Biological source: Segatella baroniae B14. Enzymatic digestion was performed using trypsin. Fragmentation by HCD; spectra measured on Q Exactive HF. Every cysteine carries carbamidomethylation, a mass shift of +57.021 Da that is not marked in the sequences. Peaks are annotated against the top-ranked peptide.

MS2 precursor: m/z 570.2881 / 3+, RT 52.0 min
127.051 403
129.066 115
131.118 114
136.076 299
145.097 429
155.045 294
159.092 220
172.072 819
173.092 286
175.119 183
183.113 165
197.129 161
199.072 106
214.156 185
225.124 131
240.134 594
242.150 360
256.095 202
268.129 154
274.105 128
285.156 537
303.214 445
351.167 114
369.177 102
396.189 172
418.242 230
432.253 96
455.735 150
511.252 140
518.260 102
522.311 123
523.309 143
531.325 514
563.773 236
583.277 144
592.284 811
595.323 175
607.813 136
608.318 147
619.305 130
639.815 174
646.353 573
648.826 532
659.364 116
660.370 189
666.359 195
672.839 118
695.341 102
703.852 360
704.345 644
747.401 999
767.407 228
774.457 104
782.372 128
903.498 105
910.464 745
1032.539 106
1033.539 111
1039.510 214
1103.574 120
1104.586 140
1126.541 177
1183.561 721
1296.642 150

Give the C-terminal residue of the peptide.
The residue is lysine (K).

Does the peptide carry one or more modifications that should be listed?
No reportable modification.

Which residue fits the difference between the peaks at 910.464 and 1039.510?
Between the peaks lies a gap of 129.046, matching glutamate (E), for which the residue mass is 129.043.

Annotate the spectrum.
- y6, 747.401
- b2, 172.072
- y10++, 592.284
- y7, 910.464
- y10, 1183.561
- y12-NH3++, 704.345
- y5, 646.353
- b3, 285.156
- y11++, 648.826
- y4, 531.325
- y2, 303.214
- int. LQ, 242.150
- y12-H2O++, 703.852
- Imm-Y, 136.076
- b2-NH3, 155.045
- y9++, 563.773
- y3, 418.242
- y8, 1039.510
- int. GSE-H2O, 256.095
- int. LQ-CO, 214.156
- y9, 1126.541
- y11-H2O++, 639.815
- b4-NH3, 396.189
- b3-NH3, 268.129
- y7++, 455.735
- y11, 1296.642
- y10-H2O++, 583.277
- y8-H2O++, 511.252
- b8-NH3, 782.372
- int. GSE, 274.105

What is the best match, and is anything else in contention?
GNLQIGSEYTDIDRK (confidence 99%)

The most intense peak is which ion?
The m/z 747.401 peak is y6, meaning the last 6 residues (TDIDRK), charge 1+.

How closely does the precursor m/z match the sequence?
Taking 570.2882 as the calculated m/z, the error equals -0.2 ppm.

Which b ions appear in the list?
b2 and b3.